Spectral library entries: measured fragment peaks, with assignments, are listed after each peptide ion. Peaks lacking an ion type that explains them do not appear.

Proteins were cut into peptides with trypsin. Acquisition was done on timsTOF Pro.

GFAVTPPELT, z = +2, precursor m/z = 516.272
1) 205.099 (2.7) (b_2)
2) 233.148 (2.6) (y_2)
3) 276.134 (15.4) (b_3)
4) 306.144 (4.1) (PPE-H2O internal)
5) 324.153 (28.0) (PPE internal)
6) 340.185 (9.1) (PEL internal)
7) 357.193 (2.6) (b_4-H2O)
8) 375.201 (3.9) (b_4)
9) 425.202 (8.4) (TPPE internal)
10) 437.238 (16.9) (PPEL internal)
11) 441.231 (1.9) (y_4-H2O)
12) 448.254 (5.5) (a_5)
13) 459.243 (14.3) (y_4)
14) 476.245 (11.1) (b_5)
15) 538.282 (15.7) (y_5-H2O)
16) 555.286 (3.4) (b_6-H2O)
17) 556.296 (100.0) (y_5)
18) 573.304 (5.2) (b_6)
19) 639.329 (2.6) (y_6-H2O)
20) 657.341 (9.9) (y_6)
21) 670.351 (3.2) (b_7)
22) 781.379 (3.6) (b_8-H2O)
23) 799.398 (14.9) (b_8)
24) 912.473 (4.3) (b_9)
Probability: 99%

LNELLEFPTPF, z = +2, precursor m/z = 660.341
1) 263.137 (100.0) (y_2)
2) 277.114 (6.8) (EF internal)
3) 339.164 (10.2) (b_3-H2O)
4) 346.174 (15.5) (y_3-H2O)
5) 356.217 (8.6) (ELL internal)
6) 357.172 (53.5) (b_3)
7) 364.183 (15.0) (y_3)
8) 442.264 (12.8) (a_4)
9) 443.228 (23.1) (y_4-H2O)
10) 453.232 (24.2) (b_4-NH3)
11) 461.240 (44.3) (y_4)
12) 470.260 (55.7) (b_4)
13) 555.342 (39.6) (a_5)
14) 583.338 (23.6) (b_5)
15) 590.300 (22.3) (y_5-H2O)
16) 608.306 (53.9) (y_5)
17) 651.336 (17.4) (parent-H2O^2+)
18) 695.360 (23.9) (b_6-NH3)
19) 712.378 (42.0) (b_6)
20) 719.341 (13.1) (y_6-H2O)
21) 737.341 (9.9) (y_6)
22) 832.432 (15.4) (y_7-H2O)
23) 842.434 (32.6) (b_7-NH3)
24) 859.448 (34.7) (b_7)
25) 945.497 (12.4) (y_8-H2O)
26) 1040.509 (8.9) (b_9-NH3)
27) 1057.559 (14.7) (b_9)
Probability: 99%

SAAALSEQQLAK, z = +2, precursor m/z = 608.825
1) 230.111 (8.9) (b_3)
2) 273.153 (1.6) (a_4)
3) 301.149 (12.7) (b_4)
4) 386.237 (6.6) (a_5)
5) 414.232 (4.1) (b_5)
6) 473.198 (6.0) (SEQQ internal)
7) 520.785 (1.7) (y_10-H2O^2+)
8) 570.318 (4.3) (y_5-NH3)
9) 587.351 (14.0) (y_5)
10) 699.362 (2.8) (y_6-NH3)
11) 716.387 (24.4) (y_6)
12) 785.415 (6.4) (y_7-H2O)
13) 786.397 (3.5) (y_7-NH3)
14) 803.421 (100.0) (y_7)
15) 898.492 (5.2) (y_8-H2O)
16) 916.503 (58.3) (y_8)
17) 969.533 (4.4) (y_9-H2O)
18) 987.545 (31.4) (y_9)
19) 1058.577 (18.2) (y_10)
Probability: 99%

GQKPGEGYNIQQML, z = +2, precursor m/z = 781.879
1) 263.138 (3.3) (y_2)
2) 370.204 (4.0) (IQQ internal)
3) 391.201 (8.7) (y_3)
4) 411.234 (4.9) (b_4)
5) 597.291 (6.0) (b_6)
6) 615.309 (3.9) (y_5-NH3)
7) 618.251 (9.7) (PGEGYN internal)
8) 632.329 (5.2) (y_5)
9) 707.826 (5.9) (b_13-NH3^2+)
10) 708.324 (9.4) (b_13-NH3^2+ M+1)
11) 716.332 (21.2) (b_13^2+)
12) 772.883 (6.5) (parent-H2O^2+)
13) 817.381 (4.8) (b_8)
14) 931.424 (13.6) (b_9)
15) 1027.483 (11.6) (b_10-NH3)
16) 1044.501 (32.5) (b_10)
17) 1172.561 (20.3) (b_11)
18) 1249.577 (22.4) (y_11)
19) 1283.594 (22.1) (b_12-NH3)
20) 1300.625 (100.0) (b_12)
21) 1562.748 (97.4) (parent)
Probability: 99%

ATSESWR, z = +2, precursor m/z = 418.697
1) 323.651 (1.4) (y_5-H2O^2+)
2) 361.198 (1.6) (y_2)
3) 374.666 (1.0) (y_6-NH3^2+)
4) 431.201 (1.3) (y_3-NH3)
5) 448.230 (20.1) (y_3)
6) 559.263 (6.2) (y_4-H2O)
7) 577.271 (26.1) (y_4)
8) 646.292 (4.1) (y_5-H2O)
9) 664.299 (100.0) (y_5)
10) 747.340 (3.8) (y_6-H2O)
11) 765.351 (18.8) (y_6)
Probability: 99%